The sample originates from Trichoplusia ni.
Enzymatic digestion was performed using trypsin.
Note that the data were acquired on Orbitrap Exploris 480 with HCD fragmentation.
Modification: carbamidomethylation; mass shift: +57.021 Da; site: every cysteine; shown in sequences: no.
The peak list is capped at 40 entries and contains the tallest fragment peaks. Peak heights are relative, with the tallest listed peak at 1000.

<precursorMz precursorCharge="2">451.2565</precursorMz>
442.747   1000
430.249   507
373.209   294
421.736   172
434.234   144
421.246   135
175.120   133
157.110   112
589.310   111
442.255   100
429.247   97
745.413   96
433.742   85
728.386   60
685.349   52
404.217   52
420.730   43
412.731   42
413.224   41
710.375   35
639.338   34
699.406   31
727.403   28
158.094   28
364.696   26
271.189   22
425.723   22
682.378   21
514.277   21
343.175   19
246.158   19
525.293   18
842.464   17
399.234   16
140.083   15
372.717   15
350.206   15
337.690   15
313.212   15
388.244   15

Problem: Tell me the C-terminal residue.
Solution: Residue: arginine (R).

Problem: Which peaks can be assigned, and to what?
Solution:
| m/z | ion |
|---|---|
| 175.120 | y1 |
| 246.158 | y2 |
| 589.310 | y6 |
| 745.413 | y7 |
| 373.209 | y7^2+ |
| 313.212 | b2 |
| 727.403 | b7 |
| 157.110 | y1-H2O |
| 158.094 | y1-NH3 |
| 343.175 | y3-NH3 |
| 514.277 | y5-H2O |
| 728.386 | y7-NH3 |
| 364.696 | y7-NH3^2+ |
| 525.293 | b5-NH3 |
| 639.338 | b6-NH3 |
| 710.375 | b7-NH3 |
| 699.406 | a7 |
| 442.255 | p-H2O^2+ |
| 442.747 | p-NH3^2+ |

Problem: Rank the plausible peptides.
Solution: RRGTANAR
Confidence in the match: near certain
Other contenders: -